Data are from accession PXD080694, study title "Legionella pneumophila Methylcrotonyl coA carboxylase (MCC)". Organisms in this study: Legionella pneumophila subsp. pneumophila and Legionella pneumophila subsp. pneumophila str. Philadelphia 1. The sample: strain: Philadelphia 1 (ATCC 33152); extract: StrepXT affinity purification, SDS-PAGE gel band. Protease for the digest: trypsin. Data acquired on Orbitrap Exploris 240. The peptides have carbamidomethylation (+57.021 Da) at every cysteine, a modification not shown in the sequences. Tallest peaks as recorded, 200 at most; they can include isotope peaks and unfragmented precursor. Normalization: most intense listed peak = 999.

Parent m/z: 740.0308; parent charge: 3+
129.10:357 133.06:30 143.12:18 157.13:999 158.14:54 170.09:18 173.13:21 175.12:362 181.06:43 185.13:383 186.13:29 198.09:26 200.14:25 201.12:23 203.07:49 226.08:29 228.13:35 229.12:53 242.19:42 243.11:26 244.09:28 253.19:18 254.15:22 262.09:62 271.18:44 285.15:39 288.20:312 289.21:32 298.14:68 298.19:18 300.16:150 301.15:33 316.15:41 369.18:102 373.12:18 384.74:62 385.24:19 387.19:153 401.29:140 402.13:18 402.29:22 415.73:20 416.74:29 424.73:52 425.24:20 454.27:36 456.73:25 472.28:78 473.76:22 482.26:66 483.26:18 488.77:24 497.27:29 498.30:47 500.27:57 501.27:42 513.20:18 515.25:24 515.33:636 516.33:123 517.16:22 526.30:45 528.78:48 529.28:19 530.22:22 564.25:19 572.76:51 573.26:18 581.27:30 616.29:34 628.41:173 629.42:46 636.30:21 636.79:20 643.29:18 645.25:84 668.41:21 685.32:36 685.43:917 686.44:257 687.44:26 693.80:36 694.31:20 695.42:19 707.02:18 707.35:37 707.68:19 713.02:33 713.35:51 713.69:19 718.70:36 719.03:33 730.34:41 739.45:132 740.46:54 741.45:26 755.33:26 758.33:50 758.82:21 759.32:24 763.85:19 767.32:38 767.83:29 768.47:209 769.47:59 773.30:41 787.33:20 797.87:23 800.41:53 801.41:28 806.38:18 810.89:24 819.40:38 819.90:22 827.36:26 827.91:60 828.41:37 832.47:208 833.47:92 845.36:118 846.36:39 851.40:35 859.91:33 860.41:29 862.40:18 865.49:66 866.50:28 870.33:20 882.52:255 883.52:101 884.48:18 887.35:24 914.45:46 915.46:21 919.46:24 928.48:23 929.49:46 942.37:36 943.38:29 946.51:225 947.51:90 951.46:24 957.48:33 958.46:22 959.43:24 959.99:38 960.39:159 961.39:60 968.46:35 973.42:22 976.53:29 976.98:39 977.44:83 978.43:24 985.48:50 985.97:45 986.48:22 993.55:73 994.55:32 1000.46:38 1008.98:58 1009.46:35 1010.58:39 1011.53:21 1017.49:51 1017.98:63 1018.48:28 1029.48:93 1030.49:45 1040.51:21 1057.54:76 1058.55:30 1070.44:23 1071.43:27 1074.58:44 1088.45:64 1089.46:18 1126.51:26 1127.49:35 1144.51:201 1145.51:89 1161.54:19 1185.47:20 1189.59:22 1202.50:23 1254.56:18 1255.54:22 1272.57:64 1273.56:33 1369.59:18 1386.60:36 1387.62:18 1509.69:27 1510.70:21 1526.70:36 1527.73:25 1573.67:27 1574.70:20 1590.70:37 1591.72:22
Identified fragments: 175.12 is y1 | 288.20 is y2 | 401.29 is y3 | 515.33 is y4 | 628.41 is y5 | 685.43 is y6 | 832.47 is y7 | 416.74 is y7^2 | 946.51 is y8 | 473.76 is y8^2 | 1189.59 is y10 | 859.91 is y15^2 | 185.13 is b2 | 300.16 is b3 | 387.19 is b4 | 500.27 is b5 | 800.41 is b8 | 914.45 is b9 | 1029.48 is b10 | 515.25 is b10^2 | 1144.51 is b11 | 572.76 is b11^2 | 1272.57 is b12 | 1386.60 is b13 | 693.80 is b13^2 | 767.32 is b14^2 | 271.18 is y2-17 | 498.30 is y4-17 | 668.41 is y6-17 | 768.47 is y7-64 | 384.74 is y7-64^2 | 882.52 is y8-64 | 929.49 is y8-17 | 1057.54 is y9-17 | 827.91 is y15-64^2 | 851.40 is y15-17^2 | 951.46 is y17-17^2 | 1008.98 is y18-17^2 | 369.18 is b4-18 | 482.26 is b5-18 | 1126.51 is b11-18 | 1127.49 is b11-17 | 1254.56 is b12-18 | 1255.54 is b12-17 | 1369.59 is b13-17 | 758.82 is b14-17^2 | 157.13 is a2 | 472.28 is a5 | 718.70 is precursor-64^3 | 173.13 is internal SL-28 | 200.14 is internal IN-28 | 201.12 is internal SL | 203.07 is internal DS | 228.13 is internal IN | 229.12 is internal LD | 242.19 is internal LK | 243.11 is internal QN | 244.09 is internal DQ | 262.09 is internal NM(+15.99) | 285.15 is internal GIN | 298.14 is internal LDS-18 | 316.15 is internal LDS | 402.13 is internal GDND | 158.14 is a2 13C | 186.13 is b2 13C | 289.21 is y2 13C | 402.29 is y3 13C | 516.33 is y4 13C | 573.26 is b11^2 13C | 629.42 is y5 13C | 686.44 is y6 13C | 687.44 is y6 13C2 | 694.31 is b13^2 13C | 719.03 is precursor-64^3 13C | 759.32 is b14-17^2 13C | 769.47 is y7-64 13C | 801.41 is b8 13C | 828.41 is y15-64^2 13C | 833.47 is y7 13C | 860.41 is y15^2 13C | 883.52 is y8-64 13C | 915.46 is b9 13C | 947.51 is y8 13C | 1030.49 is b10 13C | 1058.55 is y9-17 13C | 1145.51 is b11 13C
Match: ALDSLKGDNDDQNM(+15.99)GINILR
How sure: confident
Not ruled out: nothing close
Modified residues: oxidation on M14
Chemical formula: C90H152N28O35S
Theoretical neutral mass: 2217.0696 Da
Mass error: +0.5 ppm
Share of listed intensity explained: 68%
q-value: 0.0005
From protein: Chaperonin GroEL (groEL, Q5ZXP3)
Organism: Legionella pneumophila
Observed mass: 2217.071 Da
Stretches of unproven order: A1-L2, K6-D8